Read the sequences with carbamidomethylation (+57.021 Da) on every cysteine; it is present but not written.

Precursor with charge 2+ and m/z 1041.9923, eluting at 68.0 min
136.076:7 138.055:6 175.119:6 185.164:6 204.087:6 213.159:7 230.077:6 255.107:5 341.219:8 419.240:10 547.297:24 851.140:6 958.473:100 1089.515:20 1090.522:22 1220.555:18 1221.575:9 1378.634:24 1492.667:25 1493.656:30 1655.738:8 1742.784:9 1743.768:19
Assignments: 958.473 -> y8, 1492.667 -> y13, 547.297 -> y4, 1378.634 -> y12, 1090.522 -> y9 isotope, 1089.515 -> y9, 1743.768 -> b16-H2O, 1220.555 -> y10, 419.240 -> y3, 341.219 -> b3, 1655.738 -> y14, 213.159 -> b2, 136.076 -> imm. Y, 175.119 -> y1, 185.164 -> a2
Leading candidate: VLQSYNGTMMPNAEQPFR [99%]
Modified residues: none
Formula: C90H139N25O28S2
Error: +1.8 ppm
Explained intensity: 79%
Neutral mass: 2081.970 Da
Residues whose order the peaks leave open: V1-L2, G7-T8, P11-E14, P16-F17

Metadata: Organism(s): Solanum lycopersicum. The sample: strain: Micro-Tom; material: stamens from 10 mm floral buds. Proteins were proteolysed with trypsin. The measurements were made on Q Exactive.